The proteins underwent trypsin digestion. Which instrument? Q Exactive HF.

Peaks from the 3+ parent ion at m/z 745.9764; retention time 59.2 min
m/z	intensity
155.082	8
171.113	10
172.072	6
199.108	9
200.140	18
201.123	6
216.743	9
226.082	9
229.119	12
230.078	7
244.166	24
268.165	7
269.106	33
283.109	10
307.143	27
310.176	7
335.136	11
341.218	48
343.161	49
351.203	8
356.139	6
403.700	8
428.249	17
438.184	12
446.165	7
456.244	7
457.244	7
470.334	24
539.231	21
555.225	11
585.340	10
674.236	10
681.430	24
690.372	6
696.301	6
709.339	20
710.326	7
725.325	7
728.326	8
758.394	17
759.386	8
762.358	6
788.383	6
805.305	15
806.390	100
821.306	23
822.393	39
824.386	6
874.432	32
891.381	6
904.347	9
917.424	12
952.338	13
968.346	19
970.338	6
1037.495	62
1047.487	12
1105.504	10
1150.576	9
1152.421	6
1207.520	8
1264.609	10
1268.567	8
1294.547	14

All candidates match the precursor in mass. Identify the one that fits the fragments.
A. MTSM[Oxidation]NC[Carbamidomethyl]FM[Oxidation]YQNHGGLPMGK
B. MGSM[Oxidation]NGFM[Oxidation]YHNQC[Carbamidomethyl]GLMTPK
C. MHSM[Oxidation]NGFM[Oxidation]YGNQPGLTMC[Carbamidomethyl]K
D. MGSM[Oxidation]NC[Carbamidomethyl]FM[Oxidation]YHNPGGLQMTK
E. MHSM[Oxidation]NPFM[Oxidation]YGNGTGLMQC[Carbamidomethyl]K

(C)

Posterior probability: 0.99
What each peak is: y(2) = 307.14, y(3) = 438.18, y(4) = 539.23, y(6) = 709.34, y(7) = 806.39, y(7) 2+ = 403.70, y(10) = 1105.50, y(11) = 1268.57, b(2) = 269.11, b(3) = 356.14, b(6) = 674.24, b(7) = 821.31, b(8) = 968.35, y(7)-H2O = 788.38, y(8)-NH3 = 917.42, b(8)-CH4SO = 904.35, int PGL = 268.17, int YGN = 335.14
Probable co-eluting peptide: LDNIYSSDKFYK (2+, m/z 746.87): b(2) = 229.12, y(2) = 310.18, b(3) = 343.16, b(4) = 456.24, y(3) = 457.24, y(4) = 585.34, y(7) = 874.43, y(8) = 1037.50, y(9) = 1150.58